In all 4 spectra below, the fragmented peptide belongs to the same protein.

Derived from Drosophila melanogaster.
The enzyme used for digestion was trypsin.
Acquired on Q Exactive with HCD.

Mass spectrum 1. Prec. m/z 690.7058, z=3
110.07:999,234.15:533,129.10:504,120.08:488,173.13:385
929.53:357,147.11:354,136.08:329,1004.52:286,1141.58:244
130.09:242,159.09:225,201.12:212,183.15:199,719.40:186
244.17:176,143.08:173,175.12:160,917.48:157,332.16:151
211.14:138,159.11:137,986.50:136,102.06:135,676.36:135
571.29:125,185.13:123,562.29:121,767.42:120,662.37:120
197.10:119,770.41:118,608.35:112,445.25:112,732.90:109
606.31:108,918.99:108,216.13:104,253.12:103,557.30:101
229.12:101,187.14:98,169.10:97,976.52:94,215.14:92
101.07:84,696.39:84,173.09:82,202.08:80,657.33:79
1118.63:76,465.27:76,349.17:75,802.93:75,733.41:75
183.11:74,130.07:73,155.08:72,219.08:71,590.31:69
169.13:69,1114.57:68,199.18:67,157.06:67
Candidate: RPTSQSIFSHPILSAVDSK
Assignment confidence: confident
Assigned peaks: y(1) (147.11), y(2) (234.15), y(3) (349.17), y(6) (606.31), y(7) (719.40), y(9) (929.53), y(9) 2+ (465.27), b(6) (657.33), b(7) (770.41), b(8) (917.48), b(9) (1004.52), b(10) (1141.58), b(10) 2+ (571.29), b(12) 2+ (676.36), b(13) 2+ (732.90), b(17) 2+ (918.99), y(1)-H2O (129.10), y(1)-NH3 (130.09), y(2)-H2O (216.13), b(9)-H2O (986.50), b(10)-H2O 2+ (562.29), b(14)-H2O 2+ (767.42), b(15)-H2O 2+ (802.93), a(9) (976.52), internal SI-CO (173.13), internal SI-H2O (183.11), internal PI-CO (183.15), internal SI (201.12), internal PI (211.14), Imm-Q (101.07), Imm-H (110.07), Imm-F (120.08)

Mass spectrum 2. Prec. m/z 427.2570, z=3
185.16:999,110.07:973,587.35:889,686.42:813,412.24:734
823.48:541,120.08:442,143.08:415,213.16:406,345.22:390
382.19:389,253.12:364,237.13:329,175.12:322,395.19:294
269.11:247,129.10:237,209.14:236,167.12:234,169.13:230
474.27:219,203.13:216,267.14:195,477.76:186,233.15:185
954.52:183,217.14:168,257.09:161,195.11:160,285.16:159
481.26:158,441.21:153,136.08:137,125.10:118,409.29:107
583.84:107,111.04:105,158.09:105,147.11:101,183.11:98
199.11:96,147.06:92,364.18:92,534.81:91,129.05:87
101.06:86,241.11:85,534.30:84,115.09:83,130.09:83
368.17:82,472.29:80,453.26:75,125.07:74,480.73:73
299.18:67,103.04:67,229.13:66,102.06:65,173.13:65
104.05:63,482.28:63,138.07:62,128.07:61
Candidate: IVLMHVIEGLR
Assignment confidence: confident
Assigned peaks: y(1) (175.12), y(3) (345.22), y(4) (474.27), y(5) (587.35), y(6) (686.42), y(7) (823.48), y(7) 2+ (412.24), y(8) (954.52), y(8) 2+ (477.76), y(9) 2+ (534.30), y(10) 2+ (583.84), b(2) (213.16), y(1)-NH3 (158.09), a(2) (185.16), internal HV-CO (209.14), internal HV (237.13), internal MH-CO (241.11), internal MH (269.11), internal MHV (368.17), internal LMH (382.19), internal VLMH (481.26), Imm-E (102.06), Imm-M (104.05), Imm-H (110.07), y(9) 2+ M+1 (534.81)

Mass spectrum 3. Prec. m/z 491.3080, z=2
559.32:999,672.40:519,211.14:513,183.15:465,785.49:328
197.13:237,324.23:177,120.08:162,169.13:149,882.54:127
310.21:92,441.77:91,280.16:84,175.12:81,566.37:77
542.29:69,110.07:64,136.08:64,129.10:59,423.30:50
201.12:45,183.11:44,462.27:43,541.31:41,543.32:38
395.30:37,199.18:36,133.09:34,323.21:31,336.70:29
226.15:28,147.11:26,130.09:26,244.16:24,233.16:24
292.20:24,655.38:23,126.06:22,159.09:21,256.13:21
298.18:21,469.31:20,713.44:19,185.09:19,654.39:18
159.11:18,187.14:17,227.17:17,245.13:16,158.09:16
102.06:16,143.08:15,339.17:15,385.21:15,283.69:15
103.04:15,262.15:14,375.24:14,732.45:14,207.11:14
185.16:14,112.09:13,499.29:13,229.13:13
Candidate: VPILPSLSR
Assignment confidence: confident
Assigned peaks: y(1) (175.12), y(2) (262.15), y(3) (375.24), y(4) (462.27), y(5) (559.32), y(5) 2+ (280.16), y(6) (672.40), y(6) 2+ (336.70), y(7) (785.49), y(8) (882.54), y(8) 2+ (441.77), b(2) (197.13), b(3) (310.21), b(4) (423.30), y(1)-NH3 (158.09), y(2)-NH3 (245.13), y(5)-H2O (541.31), y(5)-NH3 (542.29), y(6)-H2O (654.39), y(6)-NH3 (655.38), b(3)-H2O (292.20), a(2) (169.13), a(4) (395.30), internal SL-H2O (183.11), internal PI-CO (183.15), internal PS (185.09), internal IL-CO (199.18), internal SL (201.12), internal PI (211.14), internal IL (227.17), internal LPS (298.18), internal PIL (324.23), internal PSLS (385.21), Imm-R-NH3 (112.09)

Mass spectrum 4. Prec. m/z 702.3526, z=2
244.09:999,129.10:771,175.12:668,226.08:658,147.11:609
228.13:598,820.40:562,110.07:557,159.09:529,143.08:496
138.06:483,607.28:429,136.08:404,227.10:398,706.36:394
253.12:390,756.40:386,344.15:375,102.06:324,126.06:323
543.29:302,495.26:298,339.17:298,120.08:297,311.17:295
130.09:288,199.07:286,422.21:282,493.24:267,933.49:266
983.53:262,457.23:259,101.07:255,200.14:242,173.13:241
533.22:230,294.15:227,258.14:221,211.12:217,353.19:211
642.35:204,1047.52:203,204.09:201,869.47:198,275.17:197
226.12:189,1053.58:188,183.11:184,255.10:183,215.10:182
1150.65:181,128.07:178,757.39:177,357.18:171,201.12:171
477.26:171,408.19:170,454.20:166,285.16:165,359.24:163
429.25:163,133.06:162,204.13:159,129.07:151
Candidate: ENLNLNVNAM(ox)QK
Assignment confidence: confident
Assigned peaks: y(1) (147.11), y(2) (275.17), y(3) (422.21), y(4) (493.24), y(5) (607.28), y(6) (706.36), y(7) (820.40), y(8) (933.49), y(9) (1047.52), b(2) (244.09), b(3) (357.18), y(1)-H2O (129.10), y(1)-NH3 (130.09), y(2)-NH3 (258.14), y(4)-CH4SO (429.25), y(6)-CH4SO (642.35), y(7)-CH4SO (756.40), y(9)-CH4SO (983.53), b(2)-H2O (226.08), b(3)-H2O (339.17), a(1) (102.06), internal VNA (285.16), Imm-Q (101.07)

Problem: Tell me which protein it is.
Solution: Wee1-like protein kinase (Wee1, P54350).

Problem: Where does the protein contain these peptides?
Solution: ENLNLNVNAMQK (184-195), IVLMHVIEGLR (340-350), VPILPSLSR (480-488), RPTSQSIFSHPILSAVDSK (505-523).

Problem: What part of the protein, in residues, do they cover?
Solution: The peptides cover 51 of the 609 residues, i.e. 8%.